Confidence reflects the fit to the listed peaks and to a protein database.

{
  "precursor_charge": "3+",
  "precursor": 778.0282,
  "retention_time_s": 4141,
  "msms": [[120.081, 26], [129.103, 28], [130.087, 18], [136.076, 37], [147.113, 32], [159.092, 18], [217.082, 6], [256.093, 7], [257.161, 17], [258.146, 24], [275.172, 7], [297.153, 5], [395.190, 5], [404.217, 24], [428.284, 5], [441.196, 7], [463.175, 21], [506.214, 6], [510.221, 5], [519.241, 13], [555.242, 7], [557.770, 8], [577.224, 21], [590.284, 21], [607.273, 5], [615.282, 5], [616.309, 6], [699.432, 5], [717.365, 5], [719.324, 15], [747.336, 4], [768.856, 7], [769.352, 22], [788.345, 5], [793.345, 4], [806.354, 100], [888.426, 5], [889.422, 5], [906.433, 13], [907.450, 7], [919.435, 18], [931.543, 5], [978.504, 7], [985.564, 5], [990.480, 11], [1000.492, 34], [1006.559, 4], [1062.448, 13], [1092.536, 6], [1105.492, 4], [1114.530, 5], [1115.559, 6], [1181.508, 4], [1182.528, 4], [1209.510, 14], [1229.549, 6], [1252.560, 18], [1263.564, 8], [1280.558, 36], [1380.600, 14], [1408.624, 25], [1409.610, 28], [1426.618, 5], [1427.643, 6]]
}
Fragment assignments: y8 (806.354), Imm-Y (136.076), y1 (147.113), y14-NH3 (1409.610), y1-H2O (129.103), y14-H2O (1408.624), y4 (404.217), y2-H2O (258.146), y6 (590.284), y1-NH3 (130.087), Imm-W (159.092), y9 (919.435), y7 (719.324), y5 (519.241), b8 (906.433), y10 (990.480), y13 (1263.564), internal-TD (217.082), y14 (1426.618), y8-H2O (788.345), b8-H2O 13C (889.422), b8-H2O (888.426), y11 (1105.492), b7 (793.345)
Potential peptides:
* WGSLYDALYGTDAISEADGAEK - 99%
Mods: none | Chemical formula: C103H150N24O38 | Bond coverage: 12 of 21 | Source protein: Malate synthase G (glcB, Q57BM8) | Residues: 140-161 | Neutral mass: 2331.063 Da

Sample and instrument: organism=Brucella abortus. Cells were washed, sonicated in lysis buffer, then proteins were reduced, alkylated and trypsin-digested in solution. Nano-LC C18, 195 min gradient, Q Exactive HF, data-dependent top-15 HCD, label-free quantification with Proteome Discoverer/SEQUEST. Sample details: strain: 104-M; material: cells. Proteolytic enzyme: trypsin.